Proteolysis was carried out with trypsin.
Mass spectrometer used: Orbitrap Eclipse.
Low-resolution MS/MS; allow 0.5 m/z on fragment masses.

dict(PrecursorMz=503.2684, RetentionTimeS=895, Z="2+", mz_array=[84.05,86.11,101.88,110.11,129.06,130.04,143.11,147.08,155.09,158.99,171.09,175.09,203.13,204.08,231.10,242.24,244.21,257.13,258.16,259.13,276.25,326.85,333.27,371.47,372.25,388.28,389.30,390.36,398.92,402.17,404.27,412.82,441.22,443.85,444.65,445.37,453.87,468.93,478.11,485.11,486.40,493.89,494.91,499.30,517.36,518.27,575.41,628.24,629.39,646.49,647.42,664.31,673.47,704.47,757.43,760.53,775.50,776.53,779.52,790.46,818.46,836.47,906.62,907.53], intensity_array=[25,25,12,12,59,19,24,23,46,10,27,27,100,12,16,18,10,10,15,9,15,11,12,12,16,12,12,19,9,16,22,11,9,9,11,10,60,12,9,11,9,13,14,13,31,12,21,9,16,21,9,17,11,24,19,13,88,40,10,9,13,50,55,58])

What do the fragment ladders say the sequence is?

Precursor (2+) at m/z 503.2684: neutral mass 1004.522 Da.

The y ions, taken from the C-terminus, build up from water plus a proton (19.018):
y1 147.08: +128.06 = K/Q
y2 276.25: +129.17 = E
y3 404.27: +128.02 = K/Q
y4 517.36: +113.09 = L/I
y5 646.49: +129.13 = E
y6 775.50: +129.01 = E
y7 906.62: +131.12 = M
Spacing between the final y ion and MH+: 98.91 = V

VMEELKEK, calculated mass 1004.521 Da, is the peptide that was matched. The ladders do not distinguish L from I or K from Q.

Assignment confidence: firm
Ion assignments: {"86.11": "imm L/I", "129.06": "y1-H2O", "147.08": "y1", "203.13": "a2", "231.10": "b2", "258.16": "y2-H2O", "276.25": "y2", "388.28": "y6 2+", "404.27": "y3", "453.87": "y7 2+", "517.36": "y4", "518.27": "y4 iso1", "629.39": "y5-NH3", "646.49": "y5", "647.42": "y5 iso1", "757.43": "y6-H2O", "775.50": "y6", "776.53": "y6 iso1", "906.62": "y7"}